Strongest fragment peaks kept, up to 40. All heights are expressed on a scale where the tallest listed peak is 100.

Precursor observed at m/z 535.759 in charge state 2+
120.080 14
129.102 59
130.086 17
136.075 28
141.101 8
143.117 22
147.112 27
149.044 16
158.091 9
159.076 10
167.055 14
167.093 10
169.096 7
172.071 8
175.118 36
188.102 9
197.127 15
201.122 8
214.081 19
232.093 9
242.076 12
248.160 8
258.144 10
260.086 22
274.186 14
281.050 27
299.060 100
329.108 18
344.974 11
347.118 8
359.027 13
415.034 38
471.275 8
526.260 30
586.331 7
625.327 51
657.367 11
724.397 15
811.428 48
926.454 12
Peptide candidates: {"(cam)-SDSVVSTYR": "moderate, 75%", "SD(cam)SVVSTYR": "very low, 10%"}
Too few site-determining ions to place the modification firmly.
Marked peaks (first sequence): 175.118 -> y1, 526.260 -> y4, 625.327 -> y5, 724.397 -> y6, 811.428 -> y7, 926.454 -> y8, 260.086 -> b2, 347.118 -> b3, 158.091 -> y1-NH3, 242.076 -> b2-H2O, 329.108 -> b3-H2O, 232.093 -> a2, 136.075 -> immonium Y

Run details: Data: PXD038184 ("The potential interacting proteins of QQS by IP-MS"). Sample from Arabidopsis thaliana. Recorded for this sample: material: anthers; time: flower stage 12-15; extract: immunoprecipitate. Enzymatic digestion was performed using trypsin. MS instrument: LTQ | fragmentation: HCD.